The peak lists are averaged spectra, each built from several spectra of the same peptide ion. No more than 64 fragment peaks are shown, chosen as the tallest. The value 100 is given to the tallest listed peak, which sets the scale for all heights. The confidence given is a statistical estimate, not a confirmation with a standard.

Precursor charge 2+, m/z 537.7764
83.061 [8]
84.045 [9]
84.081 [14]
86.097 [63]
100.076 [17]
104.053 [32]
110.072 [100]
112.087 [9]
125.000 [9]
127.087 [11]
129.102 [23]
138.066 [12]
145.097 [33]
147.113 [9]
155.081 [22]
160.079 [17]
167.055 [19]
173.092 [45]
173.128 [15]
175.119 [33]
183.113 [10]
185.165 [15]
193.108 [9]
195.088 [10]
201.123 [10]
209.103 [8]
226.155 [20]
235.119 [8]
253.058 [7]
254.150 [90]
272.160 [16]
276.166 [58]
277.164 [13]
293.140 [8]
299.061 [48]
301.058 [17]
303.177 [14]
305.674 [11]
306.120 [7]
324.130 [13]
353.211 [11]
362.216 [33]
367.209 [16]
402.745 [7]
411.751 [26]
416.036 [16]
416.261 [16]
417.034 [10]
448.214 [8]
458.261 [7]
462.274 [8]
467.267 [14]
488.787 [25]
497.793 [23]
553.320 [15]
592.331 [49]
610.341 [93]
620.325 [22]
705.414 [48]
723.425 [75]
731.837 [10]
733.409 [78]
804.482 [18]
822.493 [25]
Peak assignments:
* 175.119 = y1 +R
* 303.177 = y2 +Q
* 416.261 = y3 +I
* 553.320 = y4 +H
* 277.164 = y4^2
* 610.341 = y5 +G
* 305.674 = y5^2
* 723.425 = y6 +L
* 362.216 = y6^2
* 822.493 = y7 +V
* 411.751 = y7^2
* 253.058 = b2 +AT[+79.9663]
* 155.081 = b2-H3PO4
* 254.150 = b3-H3PO4
* 324.130 = a3
* 488.787 = parent-H3PO4^2
* 195.088 = internal GH
* 84.045 = imm Q-NH3
* 86.097 = imm L/I
* 110.072 = imm H
* 112.087 = imm R-NH3
ID: AT[+79.9663]VLGHIQR, confident
Calculated mass: 1073.5383 Da
Share of listed intensity explained: 45%
Bond coverage: 7 of 8
Source protein: ATP-dependent 6-phosphofructokinase isozyme 1 (pfkA, P0A796)
Protein's organism: Escherichia coli
Order taken from the database: A1-T2

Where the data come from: The analysed material came from Escherichia coli. Fragmented using HCD.